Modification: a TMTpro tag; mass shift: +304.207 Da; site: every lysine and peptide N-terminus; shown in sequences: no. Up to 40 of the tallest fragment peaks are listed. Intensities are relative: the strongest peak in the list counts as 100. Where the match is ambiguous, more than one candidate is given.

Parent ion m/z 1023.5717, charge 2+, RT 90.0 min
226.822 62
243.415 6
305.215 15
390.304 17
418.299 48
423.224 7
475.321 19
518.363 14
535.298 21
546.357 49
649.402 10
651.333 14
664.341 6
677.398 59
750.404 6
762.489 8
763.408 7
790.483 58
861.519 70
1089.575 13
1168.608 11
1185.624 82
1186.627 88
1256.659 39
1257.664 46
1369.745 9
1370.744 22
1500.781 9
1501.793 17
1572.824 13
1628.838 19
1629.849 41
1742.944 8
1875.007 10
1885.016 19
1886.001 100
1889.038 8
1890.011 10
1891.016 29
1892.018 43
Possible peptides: {"LGAMIAPPEVVEVFNR": "high"}
Formula: C87[13C]7H153N21[15N]2O25S; Calculated monoisotopic mass: 2045.1304 Da; Intensity explained: 64%; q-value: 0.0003; Source protein: Histidinol-phosphate aminotransferase (hisC, P60998); Residues: 238-253; Organism: Bdellovibrio bacteriovorus
Peak labels: 305.22 [whole tag] | 390.30 [a1] | 418.30 [b1] | 423.22 [internal-PPEV] | 475.32 [b2] | 518.36 [a3] | 535.30 [y4] | 546.36 [b3] | 649.40 [a4] | 651.33 [internal-PPEVVE] | 664.34 [y5] | 677.40 [b4] | 762.49 [a5] | 763.41 [y6] | 790.48 [b5] | 861.52 [b6] | 1168.61 [y10-NH3] | 1185.62 [y10] | 1186.63 [y10 isotope] | 1256.66 [y11] | 1257.66 [y11 isotope] | 1369.75 [y12] | 1500.78 [y13] | 1628.84 [y15]

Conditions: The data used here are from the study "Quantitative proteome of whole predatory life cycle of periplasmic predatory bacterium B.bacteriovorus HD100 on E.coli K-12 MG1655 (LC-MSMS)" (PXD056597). Origin (species): Bdellovibrio bacteriovorus HD100. Recorded for this sample: strain: HD100 and K-12 MG1655; material: cell pellet; genotype: wild type; medium: Ca/HEPES buffer. The proteins underwent trypsin digestion. Instrument for these spectra: Orbitrap Fusion Lumos.